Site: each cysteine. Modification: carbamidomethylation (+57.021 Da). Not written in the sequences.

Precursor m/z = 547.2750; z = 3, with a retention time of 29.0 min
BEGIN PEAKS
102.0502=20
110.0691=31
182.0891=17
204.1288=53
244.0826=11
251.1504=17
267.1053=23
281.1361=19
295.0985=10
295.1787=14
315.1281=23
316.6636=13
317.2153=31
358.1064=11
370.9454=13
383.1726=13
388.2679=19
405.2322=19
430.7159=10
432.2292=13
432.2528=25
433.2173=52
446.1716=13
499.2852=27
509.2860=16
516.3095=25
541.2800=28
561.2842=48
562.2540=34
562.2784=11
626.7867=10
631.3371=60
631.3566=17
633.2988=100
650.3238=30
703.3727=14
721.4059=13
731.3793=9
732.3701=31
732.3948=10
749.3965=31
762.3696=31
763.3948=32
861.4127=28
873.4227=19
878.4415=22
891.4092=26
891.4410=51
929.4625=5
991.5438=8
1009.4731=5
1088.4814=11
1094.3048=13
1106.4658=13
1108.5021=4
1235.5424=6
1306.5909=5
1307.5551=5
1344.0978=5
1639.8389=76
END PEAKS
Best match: QALHEAVEMDQAIGK
Posterior probability: 99%
Alternative assignments: none
Calculated mass: 1638.8036 Da; Mass error: -0.2 ppm; Share of listed intensity explained: 64%; Cleavages seen: 7 of 14; Observed mass: 1638.803 Da
What each peak is: 110.0691 -> immonium H, 182.0891 -> b_2-H2O+, 251.1504 -> int LH, 267.1053 -> int HE, 281.1361 -> b_5-H2O++, 295.1787 -> b_3-H2O+, 315.1281 -> int DQA, 316.6636 -> b_6-H2O++, 317.2153 -> y_3+, 430.7159 -> b_8-H2O++, 432.2292 -> b_4-H2O+, 433.2173 -> b_4-NH3+, 446.1716 -> int MDQA, 499.2852 -> y_5-NH3+, 516.3095 -> y_5+, 541.2800 -> precursor-H2O+++, 561.2842 -> b_5-H2O+, 562.2540 -> b_5-NH3+, 626.7867 -> b_11++, 631.3371 -> y_6+, 633.2988 -> b_6-NH3+, 650.3238 -> b_6+, 731.3793 -> b_7-H2O+, 732.3701 -> b_7-NH3+, 749.3965 -> b_7+, 762.3696 -> y_7+, 861.4127 -> b_8-NH3+, 873.4227 -> y_8-H2O+, 878.4415 -> b_8+, 891.4092 -> y_8+, 1009.4731 -> b_9+, 1106.4658 -> b_10-H2O+, 1235.5424 -> b_11-NH3+, 1306.5909 -> b_12-NH3+

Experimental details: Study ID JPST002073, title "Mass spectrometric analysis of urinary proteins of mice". Sample organism: Mus musculus. Recorded for this sample: material: urine. Protease for the digest: trypsin. Run on TripleTOF 5600.